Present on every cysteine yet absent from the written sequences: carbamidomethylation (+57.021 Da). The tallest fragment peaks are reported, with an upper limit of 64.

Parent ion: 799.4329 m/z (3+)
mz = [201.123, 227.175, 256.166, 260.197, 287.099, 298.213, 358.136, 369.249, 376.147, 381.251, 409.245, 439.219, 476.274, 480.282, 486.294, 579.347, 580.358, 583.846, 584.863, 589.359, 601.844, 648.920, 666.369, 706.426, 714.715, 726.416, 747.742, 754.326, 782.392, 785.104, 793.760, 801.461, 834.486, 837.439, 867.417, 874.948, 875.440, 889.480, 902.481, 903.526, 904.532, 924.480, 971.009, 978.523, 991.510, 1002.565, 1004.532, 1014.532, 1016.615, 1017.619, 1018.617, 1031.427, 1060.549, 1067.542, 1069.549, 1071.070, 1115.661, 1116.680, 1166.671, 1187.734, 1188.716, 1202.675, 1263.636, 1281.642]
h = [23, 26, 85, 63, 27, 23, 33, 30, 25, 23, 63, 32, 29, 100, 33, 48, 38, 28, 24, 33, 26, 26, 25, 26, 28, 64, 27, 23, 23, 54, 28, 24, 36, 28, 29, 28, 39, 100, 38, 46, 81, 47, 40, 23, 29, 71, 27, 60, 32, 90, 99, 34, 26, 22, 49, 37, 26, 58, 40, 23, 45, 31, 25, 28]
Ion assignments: y2 +LK = 260.20, y4 +SE = 476.27, y5 +L = 589.36, y6 +H = 726.42, y7 +Y = 889.48, y8 +L = 1002.57, y9 +L = 1115.66, y10 +S = 1202.68, y10++ = 601.84, y11++ +E = 666.37, y16++ = 902.48, y17++ +H = 971.01, y18++ +S = 1014.53, y19++ +I = 1071.07, b2 +(carb)-LV = 256.17, b3 +I = 369.25, b6 +SHL = 706.43, b7 +Q = 834.49, b12 = 1281.64, b18++ = 1004.53, b12-H2O = 1263.64, b19-NH3++ = 1060.55, precursor-NH3+++ = 793.76
Sequence: (carb)-LVISHLQSGSESLLYHLSELK
Estimated confidence: very strong
Not ruled out: none
Formula: C107H174N28O34 | Precursor mass error: +0.9 ppm | Intensity explained: 37% | Protein match: Anaphase-promoting complex subunit 4 (ANAPC4, Q9UJX5) | Residues: 347-367 | Taxon: Homo sapiens | Neutral mass: 2395.277 Da | Residues whose order the peaks leave open: L1-V2, S8-S10, L20-K21

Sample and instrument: The sample comes from Homo sapiens. Sample conditions: strain: U2OS; treatment: hydroxyurea; time: 24 h; extract: His10-SUMO-2 conjugate purification (denaturing). Enzyme: trypsin. How were the ions fragmented? By HCD.